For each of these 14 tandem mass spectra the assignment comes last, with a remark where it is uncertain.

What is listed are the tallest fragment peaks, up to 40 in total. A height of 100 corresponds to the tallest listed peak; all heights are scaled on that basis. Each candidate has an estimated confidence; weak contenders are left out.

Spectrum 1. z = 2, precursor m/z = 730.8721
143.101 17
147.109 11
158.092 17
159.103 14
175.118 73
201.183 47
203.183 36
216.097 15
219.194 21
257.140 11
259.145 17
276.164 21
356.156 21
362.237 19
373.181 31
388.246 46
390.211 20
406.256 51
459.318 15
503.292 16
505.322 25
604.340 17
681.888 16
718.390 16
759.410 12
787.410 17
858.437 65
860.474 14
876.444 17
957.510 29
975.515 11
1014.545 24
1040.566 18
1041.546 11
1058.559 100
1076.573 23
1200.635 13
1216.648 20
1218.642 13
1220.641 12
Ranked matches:
#1 (itraq8)-TVAS(ph)NTLNTR (95%)
Precursor error: -2.9 ppm
Intensity explained: 46%
Order not fixed by the main ion series: A3-S4
Ions assigned:
143.101 17 unassigned
147.109 11 unassigned
158.092 17 y1-17
159.103 14 unassigned
175.118 73 y1
201.183 47 unassigned
203.183 36 unassigned
216.097 15 int(NT)
219.194 21 unassigned
257.140 11 unassigned
259.145 17 y2-17
276.164 21 y2
356.156 21 unassigned
362.237 19 unassigned
373.181 31 y3-17
388.246 46 unassigned
390.211 20 y3
406.256 51 b1
459.318 15 unassigned
503.292 16 y4
505.322 25 b2
604.340 17 y5
681.888 16 precursor-98^2+
718.390 16 y6
759.410 12 unassigned
787.410 17 y7-98
858.437 65 y8-98
860.474 14 b6-98
876.444 17 unassigned
957.510 29 y9-98
975.515 11 unassigned
1014.545 24 unassigned
1040.566 18 unassigned
1041.546 11 unassigned
1058.559 100 unassigned
1076.573 23 unassigned
1200.635 13 unassigned
1216.648 20 unassigned
1218.642 13 unassigned
1220.641 12 unassigned

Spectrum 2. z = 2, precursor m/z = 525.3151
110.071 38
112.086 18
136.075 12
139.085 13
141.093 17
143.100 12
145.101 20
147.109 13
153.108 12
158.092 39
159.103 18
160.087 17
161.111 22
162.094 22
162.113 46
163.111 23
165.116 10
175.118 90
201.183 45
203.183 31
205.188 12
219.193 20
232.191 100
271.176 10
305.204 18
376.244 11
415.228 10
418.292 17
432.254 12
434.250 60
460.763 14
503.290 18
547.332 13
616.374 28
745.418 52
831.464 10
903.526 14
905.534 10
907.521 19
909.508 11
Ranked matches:
#1 (itraq8)-EIASGLR (98%)
Precursor error: -2.6 ppm
Intensity explained: 31%
Order not fixed by the main ion series: S4-L6
Ions assigned:
110.071 38 unassigned
112.086 18 imm. R-17
136.075 12 unassigned
139.085 13 unassigned
141.093 17 unassigned
143.100 12 unassigned
145.101 20 unassigned
147.109 13 unassigned
153.108 12 unassigned
158.092 39 y1-17
159.103 18 unassigned
160.087 17 unassigned
161.111 22 unassigned
162.094 22 unassigned
162.113 46 unassigned
163.111 23 unassigned
165.116 10 unassigned
175.118 90 y1
201.183 45 unassigned
203.183 31 unassigned
205.188 12 unassigned
219.193 20 unassigned
232.191 100 unassigned
271.176 10 y2-17
305.204 18 unassigned
376.244 11 unassigned
415.228 10 y4-17
418.292 17 unassigned
432.254 12 y4
434.250 60 b1
460.763 14 unassigned
503.290 18 y5
547.332 13 b2
616.374 28 y6
745.418 52 unassigned
831.464 10 unassigned
903.526 14 unassigned
905.534 10 unassigned
907.521 19 unassigned
909.508 11 unassigned

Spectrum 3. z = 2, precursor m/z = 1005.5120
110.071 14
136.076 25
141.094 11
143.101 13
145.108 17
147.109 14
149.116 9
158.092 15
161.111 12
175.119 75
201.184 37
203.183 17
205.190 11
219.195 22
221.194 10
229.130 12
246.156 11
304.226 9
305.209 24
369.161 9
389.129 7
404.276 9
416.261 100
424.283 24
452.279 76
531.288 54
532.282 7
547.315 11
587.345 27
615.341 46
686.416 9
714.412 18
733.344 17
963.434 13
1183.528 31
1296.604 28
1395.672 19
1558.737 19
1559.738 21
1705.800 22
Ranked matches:
#1 (itraq8)-FYVLGYTESDDAVAR (99%)
Precursor error: +2.3 ppm
Intensity explained: 70%
Order not fixed by the main ion series: G5-Y6, T7-E8, S9-D10, A12-V13
Ions assigned:
110.071 14 unassigned
136.076 25 imm. Y
141.094 11 unassigned
143.101 13 unassigned
145.108 17 unassigned
147.109 14 unassigned
149.116 9 unassigned
158.092 15 y1-17
161.111 12 unassigned
175.119 75 y1
201.184 37 unassigned
203.183 17 unassigned
205.190 11 unassigned
219.195 22 unassigned
221.194 10 unassigned
229.130 12 y2-17
246.156 11 y2
304.226 9 unassigned
305.209 24 unassigned
369.161 9 unassigned
389.129 7 int(SDDA)
404.276 9 unassigned
416.261 100 y4
424.283 24 a1
452.279 76 b1
531.288 54 y5
532.282 7 unassigned
547.315 11 unassigned
587.345 27 a2
615.341 46 b2
686.416 9 a3
714.412 18 b3
733.344 17 y7
963.434 13 y9
1183.528 31 y11
1296.604 28 y12
1395.672 19 y13
1558.737 19 y14
1559.738 21 y14 13C
1705.800 22 unassigned

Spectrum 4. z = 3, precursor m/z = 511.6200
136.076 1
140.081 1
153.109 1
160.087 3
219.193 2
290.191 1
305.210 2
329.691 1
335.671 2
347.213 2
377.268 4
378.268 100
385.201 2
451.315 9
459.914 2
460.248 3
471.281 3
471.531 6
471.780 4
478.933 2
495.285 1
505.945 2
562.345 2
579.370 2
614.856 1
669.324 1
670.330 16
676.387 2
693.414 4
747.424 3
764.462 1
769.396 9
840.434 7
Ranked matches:
#1 (itraq8)-SYDVANQK(itraq8) (99%)
Precursor error: -4.8 ppm
Intensity explained: 32%
Order not fixed by the main ion series: S1-D3
Ions assigned:
136.076 1 imm. Y
140.081 1 unassigned
153.109 1 unassigned
160.087 3 unassigned
219.193 2 unassigned
290.191 1 y2^2+
305.210 2 intact tag
329.691 1 unassigned
335.671 2 unassigned
347.213 2 y3^2+
377.268 4 unassigned
378.268 100 unassigned
385.201 2 unassigned
451.315 9 y1
459.914 2 unassigned
460.248 3 unassigned
471.281 3 unassigned
471.531 6 unassigned
471.780 4 unassigned
478.933 2 unassigned
495.285 1 unassigned
505.945 2 precursor-17^3+
562.345 2 y2-17
579.370 2 y2
614.856 1 unassigned
669.324 1 unassigned
670.330 16 b3
676.387 2 y3-17
693.414 4 y3
747.424 3 y4-17
764.462 1 y4
769.396 9 b4
840.434 7 b5

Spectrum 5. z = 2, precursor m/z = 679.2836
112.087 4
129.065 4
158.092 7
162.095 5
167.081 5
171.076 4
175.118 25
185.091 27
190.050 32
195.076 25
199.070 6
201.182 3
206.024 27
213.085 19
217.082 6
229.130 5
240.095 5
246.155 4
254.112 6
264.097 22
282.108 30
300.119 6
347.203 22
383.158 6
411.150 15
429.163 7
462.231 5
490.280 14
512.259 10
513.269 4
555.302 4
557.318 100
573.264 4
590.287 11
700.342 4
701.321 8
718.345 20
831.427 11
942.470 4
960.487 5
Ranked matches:
#1 (ac)-STS(ph)EIQQDTAR (40%)
#2 (ac)-ST(ph)SEIQQDTAR (30%)
#3 (ac)-S(ph)TSEIQQDTAR (25%)
The peaks do not settle the modification site.
Ions assigned (top candidate):
112.087 4 imm. R-17
129.065 4 unassigned
158.092 7 y1-17
162.095 5 unassigned
167.081 5 unassigned
171.076 4 unassigned
175.118 25 y1
185.091 27 unassigned
190.050 32 unassigned
195.076 25 unassigned
199.070 6 unassigned
201.182 3 unassigned
206.024 27 unassigned
213.085 19 b2-18
217.082 6 unassigned
229.130 5 y2-17
240.095 5 unassigned
246.155 4 y2
254.112 6 unassigned
264.097 22 unassigned
282.108 30 unassigned
300.119 6 b3-98
347.203 22 y3
383.158 6 unassigned
411.150 15 unassigned
429.163 7 b4-98
462.231 5 y4
490.280 14 unassigned
512.259 10 unassigned
513.269 4 unassigned
555.302 4 unassigned
557.318 100 unassigned
573.264 4 y5-17
590.287 11 y5
700.342 4 y6-18
701.321 8 y6-17
718.345 20 y6
831.427 11 y7
942.470 4 y8-18
960.487 5 unassigned

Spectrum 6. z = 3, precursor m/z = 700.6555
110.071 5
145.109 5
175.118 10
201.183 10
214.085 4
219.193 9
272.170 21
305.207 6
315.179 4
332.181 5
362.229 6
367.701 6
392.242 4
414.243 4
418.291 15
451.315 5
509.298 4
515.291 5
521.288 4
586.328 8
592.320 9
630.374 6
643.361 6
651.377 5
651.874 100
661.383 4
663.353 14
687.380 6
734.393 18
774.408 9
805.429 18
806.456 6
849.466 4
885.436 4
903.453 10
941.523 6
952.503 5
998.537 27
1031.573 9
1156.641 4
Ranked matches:
#1 (itraq8)-SEAAAAFM(ox)ESTATVS(ph)AR (95%)
Precursor error: -4.9 ppm
Intensity explained: 31%
Order not fixed by the main ion series: M8-A16
Ions assigned:
110.071 5 unassigned
145.109 5 unassigned
175.118 10 y1
201.183 10 unassigned
214.085 4 unassigned
219.193 9 unassigned
272.170 21 unassigned
305.207 6 unassigned
315.179 4 y3-98
332.181 5 unassigned
362.229 6 unassigned
367.701 6 unassigned
392.242 4 b1
414.243 4 y4-98
418.291 15 unassigned
451.315 5 unassigned
509.298 4 unassigned
515.291 5 y5-98
521.288 4 b2
586.328 8 y6-98
592.320 9 b3
630.374 6 unassigned
643.361 6 unassigned
651.377 5 unassigned
651.874 100 unassigned
661.383 4 unassigned
663.353 14 b4
687.380 6 y7-98
734.393 18 b5
774.408 9 y8-98
805.429 18 b6
806.456 6 unassigned
849.466 4 unassigned
885.436 4 unassigned
903.453 10 y9-98
941.523 6 unassigned
952.503 5 b7
998.537 27 unassigned
1031.573 9 unassigned
1156.641 4 unassigned

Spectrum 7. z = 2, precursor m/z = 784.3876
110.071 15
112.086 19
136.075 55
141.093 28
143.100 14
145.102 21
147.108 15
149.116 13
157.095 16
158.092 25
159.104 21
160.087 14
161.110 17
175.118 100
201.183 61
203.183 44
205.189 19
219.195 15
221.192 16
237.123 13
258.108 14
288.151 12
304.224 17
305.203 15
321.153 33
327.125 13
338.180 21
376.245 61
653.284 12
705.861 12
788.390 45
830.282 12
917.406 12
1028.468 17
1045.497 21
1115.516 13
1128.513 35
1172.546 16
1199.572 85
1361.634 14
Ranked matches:
#1 (itraq8)-AM(ox)QESVTYYR (99%)
Precursor error: -3.1 ppm
Intensity explained: 39%
Order not fixed by the main ion series: Q3-E4, S5-Y8
Ions assigned:
110.071 15 unassigned
112.086 19 imm. R-17
136.075 55 imm. Y
141.093 28 unassigned
143.100 14 unassigned
145.102 21 unassigned
147.108 15 unassigned
149.116 13 unassigned
157.095 16 unassigned
158.092 25 y1-17
159.104 21 unassigned
160.087 14 unassigned
161.110 17 unassigned
175.118 100 y1
201.183 61 unassigned
203.183 44 unassigned
205.189 19 unassigned
219.195 15 unassigned
221.192 16 unassigned
237.123 13 unassigned
258.108 14 unassigned
288.151 12 unassigned
304.224 17 unassigned
305.203 15 unassigned
321.153 33 y2-17
327.125 13 unassigned
338.180 21 y2
376.245 61 b1
653.284 12 unassigned
705.861 12 unassigned
788.390 45 y6
830.282 12 unassigned
917.406 12 unassigned
1028.468 17 y8-17
1045.497 21 y8
1115.516 13 unassigned
1128.513 35 unassigned
1172.546 16 unassigned
1199.572 85 unassigned
1361.634 14 unassigned

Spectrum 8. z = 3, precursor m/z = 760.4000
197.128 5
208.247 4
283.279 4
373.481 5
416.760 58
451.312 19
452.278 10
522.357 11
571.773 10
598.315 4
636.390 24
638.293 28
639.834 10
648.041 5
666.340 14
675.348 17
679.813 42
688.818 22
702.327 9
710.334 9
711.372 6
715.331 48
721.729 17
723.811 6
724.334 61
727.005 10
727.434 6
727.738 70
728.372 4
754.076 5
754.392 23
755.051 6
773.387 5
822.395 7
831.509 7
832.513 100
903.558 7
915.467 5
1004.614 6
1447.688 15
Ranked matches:
#1 (itraq8)-RSSSSAS(ph)LDTAPVNAK(itraq8) (30%)
#2 (itraq8)-RSSSS(ph)ASLDTAPVNAK(itraq8) (25%)
#3 (itraq8)-RSSS(ph)SASLDTAPVNAK(itraq8) (15%)
#4 (itraq8)-RSS(ph)SSASLDTAPVNAK(itraq8) (10%)
The peaks do not settle the modification site.
Ions assigned (top candidate):
197.128 5 int(PV)
208.247 4 unassigned
283.279 4 unassigned
373.481 5 unassigned
416.760 58 y5^2+
451.312 19 y1
452.278 10 y6^2+
522.357 11 y2
571.773 10 b8-18^2+
598.315 4 unassigned
636.390 24 y3
638.293 28 b9^2+
639.834 10 b10-98^2+
648.041 5 unassigned
666.340 14 unassigned
675.348 17 b11-98^2+
679.813 42 b10-18^2+
688.818 22 b10^2+
702.327 9 unassigned
710.334 9 unassigned
711.372 6 unassigned
715.331 48 b11-18^2+
721.729 17 unassigned
723.811 6 unassigned
724.334 61 b11^2+
727.005 10 unassigned
727.434 6 unassigned
727.738 70 precursor-98^3+
728.372 4 unassigned
754.076 5 unassigned
754.392 23 precursor-18^3+
755.051 6 unassigned
773.387 5 unassigned
822.395 7 b13^2+
831.509 7 unassigned
832.513 100 y5
903.558 7 y6
915.467 5 unassigned
1004.614 6 unassigned
1447.688 15 unassigned

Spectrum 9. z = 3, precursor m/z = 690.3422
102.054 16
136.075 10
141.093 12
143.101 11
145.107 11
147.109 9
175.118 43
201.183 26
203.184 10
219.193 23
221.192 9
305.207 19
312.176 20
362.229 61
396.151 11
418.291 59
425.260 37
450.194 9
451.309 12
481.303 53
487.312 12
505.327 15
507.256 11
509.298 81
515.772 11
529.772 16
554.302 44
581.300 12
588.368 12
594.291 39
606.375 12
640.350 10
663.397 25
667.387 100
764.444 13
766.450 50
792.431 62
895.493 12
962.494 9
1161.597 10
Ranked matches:
#1 (itraq8)-LSTGETS(ph)NEVLELHR (75%)
#2 (itraq8)-LSTGET(ph)SNEVLELHR (25%)
The peaks do not settle the modification site.
Ions assigned (top candidate):
102.054 16 imm. E
136.075 10 unassigned
141.093 12 unassigned
143.101 11 unassigned
145.107 11 unassigned
147.109 9 unassigned
175.118 43 y1
201.183 26 unassigned
203.184 10 unassigned
219.193 23 unassigned
221.192 9 unassigned
305.207 19 unassigned
312.176 20 y2
362.229 61 unassigned
396.151 11 unassigned
418.291 59 b1
425.260 37 y3
450.194 9 unassigned
451.309 12 unassigned
481.303 53 unassigned
487.312 12 b2-18
505.327 15 b2
507.256 11 unassigned
509.298 81 unassigned
515.772 11 unassigned
529.772 16 unassigned
554.302 44 y4
581.300 12 unassigned
588.368 12 b3-18
594.291 39 unassigned
606.375 12 b3
640.350 10 unassigned
663.397 25 b4
667.387 100 y5
764.444 13 a5
766.450 50 y6
792.431 62 b5
895.493 12 y7
962.494 9 b7-98
1161.597 10 unassigned

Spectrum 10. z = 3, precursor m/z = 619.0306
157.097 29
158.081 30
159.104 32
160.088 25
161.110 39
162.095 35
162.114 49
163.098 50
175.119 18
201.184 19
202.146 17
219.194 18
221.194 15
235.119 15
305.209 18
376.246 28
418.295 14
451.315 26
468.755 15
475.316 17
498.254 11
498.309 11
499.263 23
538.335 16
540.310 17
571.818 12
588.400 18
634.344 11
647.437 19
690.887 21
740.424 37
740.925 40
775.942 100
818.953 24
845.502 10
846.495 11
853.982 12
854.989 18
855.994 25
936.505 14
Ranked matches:
#1 (itraq8)-AVLVTNPQQRPTAR (90%)
Precursor error: -2.3 ppm
Intensity explained: 25%
Order not fixed by the main ion series: V4-A13
Ions assigned:
157.097 29 unassigned
158.081 30 unassigned
159.104 32 unassigned
160.088 25 unassigned
161.110 39 unassigned
162.095 35 unassigned
162.114 49 unassigned
163.098 50 unassigned
175.119 18 y1
201.184 19 unassigned
202.146 17 unassigned
219.194 18 unassigned
221.194 15 unassigned
235.119 15 unassigned
305.209 18 intact tag
376.246 28 b1
418.295 14 unassigned
451.315 26 unassigned
468.755 15 y8-17^2+
475.316 17 b2
498.254 11 unassigned
498.309 11 unassigned
499.263 23 unassigned
538.335 16 unassigned
540.310 17 unassigned
571.818 12 unassigned
588.400 18 b3
634.344 11 y11^2+
647.437 19 unassigned
690.887 21 y12^2+
740.424 37 y13^2+
740.925 40 y13^2+ 13C
775.942 100 unassigned
818.953 24 unassigned
845.502 10 unassigned
846.495 11 unassigned
853.982 12 unassigned
854.989 18 unassigned
855.994 25 unassigned
936.505 14 y8-17

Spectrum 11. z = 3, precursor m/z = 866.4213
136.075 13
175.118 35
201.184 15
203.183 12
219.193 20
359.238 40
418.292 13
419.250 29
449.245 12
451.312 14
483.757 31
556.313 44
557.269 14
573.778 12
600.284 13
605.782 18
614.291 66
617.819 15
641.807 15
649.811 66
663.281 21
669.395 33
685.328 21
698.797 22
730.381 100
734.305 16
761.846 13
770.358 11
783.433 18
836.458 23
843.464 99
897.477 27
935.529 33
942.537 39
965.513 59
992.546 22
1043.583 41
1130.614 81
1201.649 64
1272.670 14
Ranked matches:
#1 (itraq8)-NHINNS(ph)M(ox)NAASTVIGQADAIR (99%)
Precursor error: +1.9 ppm
Intensity explained: 74%
Order not fixed by the main ion series: S6-N8, G15-D18, A19-I20
Ions assigned:
136.075 13 unassigned
175.118 35 y1
201.184 15 unassigned
203.183 12 unassigned
219.193 20 unassigned
359.238 40 y3
418.292 13 unassigned
419.250 29 b1
449.245 12 b5^2+
451.312 14 unassigned
483.757 31 b6-98^2+
556.313 44 b2
557.269 14 b7-98^2+
573.778 12 unassigned
600.284 13 unassigned
605.782 18 unassigned
614.291 66 b8-98^2+
617.819 15 unassigned
641.807 15 unassigned
649.811 66 b9-98^2+
663.281 21 b8^2+
669.395 33 b3
685.328 21 b10-98^2+
698.797 22 b9^2+
730.381 100 y7
734.305 16 b10^2+
761.846 13 unassigned
770.358 11 unassigned
783.433 18 b4
836.458 23 unassigned
843.464 99 y8
897.477 27 b5
935.529 33 unassigned
942.537 39 y9
965.513 59 unassigned
992.546 22 unassigned
1043.583 41 y10
1130.614 81 y11
1201.649 64 y12
1272.670 14 y13

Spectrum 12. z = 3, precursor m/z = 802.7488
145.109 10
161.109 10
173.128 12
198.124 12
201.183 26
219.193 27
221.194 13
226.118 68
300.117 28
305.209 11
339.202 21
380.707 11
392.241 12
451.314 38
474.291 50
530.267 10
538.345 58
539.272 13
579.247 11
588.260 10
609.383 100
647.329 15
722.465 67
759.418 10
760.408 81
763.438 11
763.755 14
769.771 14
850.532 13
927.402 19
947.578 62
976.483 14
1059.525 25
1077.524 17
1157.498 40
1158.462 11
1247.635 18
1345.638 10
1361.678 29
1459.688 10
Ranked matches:
#1 (itraq8)-SGES(ph)ISETVANPQLASK(itraq8) (98%)
Precursor error: -2.3 ppm
Intensity explained: 72%
Order not fixed by the main ion series: G2-N11
Ions assigned:
145.109 10 unassigned
161.109 10 unassigned
173.128 12 unassigned
198.124 12 int(PQ-28)
201.183 26 unassigned
219.193 27 unassigned
221.194 13 unassigned
226.118 68 int(PQ)
300.117 28 unassigned
305.209 11 intact tag
339.202 21 int(PQL)
380.707 11 unassigned
392.241 12 b1
451.314 38 y1
474.291 50 y6^2+
530.267 10 unassigned
538.345 58 y2
539.272 13 unassigned
579.247 11 unassigned
588.260 10 unassigned
609.383 100 y3
647.329 15 b4-98
722.465 67 y4
759.418 10 unassigned
760.408 81 b5-98
763.438 11 unassigned
763.755 14 unassigned
769.771 14 unassigned
850.532 13 y5
927.402 19 b6-18
947.578 62 y6
976.483 14 b7-98
1059.525 25 unassigned
1077.524 17 b8-98
1157.498 40 b8-18
1158.462 11 unassigned
1247.635 18 b10-98
1345.638 10 unassigned
1361.678 29 b11-98
1459.688 10 unassigned

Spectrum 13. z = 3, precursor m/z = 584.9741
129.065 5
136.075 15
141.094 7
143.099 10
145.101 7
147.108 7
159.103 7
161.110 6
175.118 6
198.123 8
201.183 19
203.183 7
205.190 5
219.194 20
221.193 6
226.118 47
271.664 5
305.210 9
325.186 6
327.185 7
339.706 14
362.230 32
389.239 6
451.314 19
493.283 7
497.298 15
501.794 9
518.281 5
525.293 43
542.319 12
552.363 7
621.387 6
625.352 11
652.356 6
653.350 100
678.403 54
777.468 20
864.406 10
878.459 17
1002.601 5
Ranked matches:
#1 (itraq8)-GYQPQVGS(ph)TK(itraq8) (95%)
Precursor error: -3.6 ppm
Intensity explained: 72%
Order not fixed by the main ion series: P4-Q5, V6-S8
Ions assigned:
129.065 5 unassigned
136.075 15 imm. Y
141.094 7 unassigned
143.099 10 unassigned
145.101 7 unassigned
147.108 7 unassigned
159.103 7 unassigned
161.110 6 unassigned
175.118 6 unassigned
198.123 8 int(QP-28)
201.183 19 unassigned
203.183 7 unassigned
205.190 5 unassigned
219.194 20 unassigned
221.193 6 unassigned
226.118 47 int(QP)
271.664 5 unassigned
305.210 9 intact tag
325.186 6 int(PQV)
327.185 7 unassigned
339.706 14 y4-98^2+
362.230 32 b1
389.239 6 y5-98^2+
451.314 19 y1
493.283 7 unassigned
497.298 15 a2
501.794 9 y7-98^2+
518.281 5 unassigned
525.293 43 b2
542.319 12 unassigned
552.363 7 y2
621.387 6 y3-98
625.352 11 a3
652.356 6 unassigned
653.350 100 b3
678.403 54 y4-98
777.468 20 y5-98
864.406 10 unassigned
878.459 17 b5
1002.601 5 unassigned

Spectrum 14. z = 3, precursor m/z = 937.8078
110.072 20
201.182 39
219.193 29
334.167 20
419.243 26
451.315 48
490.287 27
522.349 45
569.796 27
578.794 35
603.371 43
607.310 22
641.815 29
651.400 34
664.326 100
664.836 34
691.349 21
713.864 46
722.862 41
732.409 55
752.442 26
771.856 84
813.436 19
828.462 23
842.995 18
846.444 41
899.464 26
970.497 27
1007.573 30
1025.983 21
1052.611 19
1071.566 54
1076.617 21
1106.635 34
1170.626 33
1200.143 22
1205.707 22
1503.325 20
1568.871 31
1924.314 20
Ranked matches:
#1 (itraq8)-NALENTS(ph)SAGNVVVTAM(ox)TEAK(itraq8) (50%)
#2 (itraq8)-NALENT(ph)SSAGNVVVTAM(ox)TEAK(itraq8) (25%)
#3 (itraq8)-NALENTSS(ph)AGNVVVTAM(ox)TEAK(itraq8) (20%)
The peaks do not settle the modification site.
Ions assigned (top candidate):
110.072 20 unassigned
201.182 39 unassigned
219.193 29 unassigned
334.167 20 unassigned
419.243 26 unassigned
451.315 48 y1
490.287 27 b2
522.349 45 y2
569.796 27 unassigned
578.794 35 unassigned
603.371 43 b3
607.310 22 unassigned
641.815 29 unassigned
651.400 34 y3
664.326 100 unassigned
664.836 34 unassigned
691.349 21 unassigned
713.864 46 unassigned
722.862 41 unassigned
732.409 55 b4
752.442 26 y4
771.856 84 unassigned
813.436 19 unassigned
828.462 23 b5-18
842.995 18 unassigned
846.444 41 b5
899.464 26 y5
970.497 27 y6
1007.573 30 unassigned
1025.983 21 unassigned
1052.611 19 unassigned
1071.566 54 y7
1076.617 21 unassigned
1106.635 34 unassigned
1170.626 33 y8
1200.143 22 unassigned
1205.707 22 unassigned
1503.325 20 unassigned
1568.871 31 unassigned
1924.314 20 unassigned

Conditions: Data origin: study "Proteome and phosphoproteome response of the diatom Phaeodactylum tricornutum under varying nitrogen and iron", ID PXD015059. Species of origin: Phaeodactylum tricornutum. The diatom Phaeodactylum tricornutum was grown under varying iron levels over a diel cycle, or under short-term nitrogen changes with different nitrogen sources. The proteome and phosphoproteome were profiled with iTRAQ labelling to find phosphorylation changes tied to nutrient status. Peptides were generated by digestion with trypsin. What were the spectra measured on? LTQ Orbitrap Velos.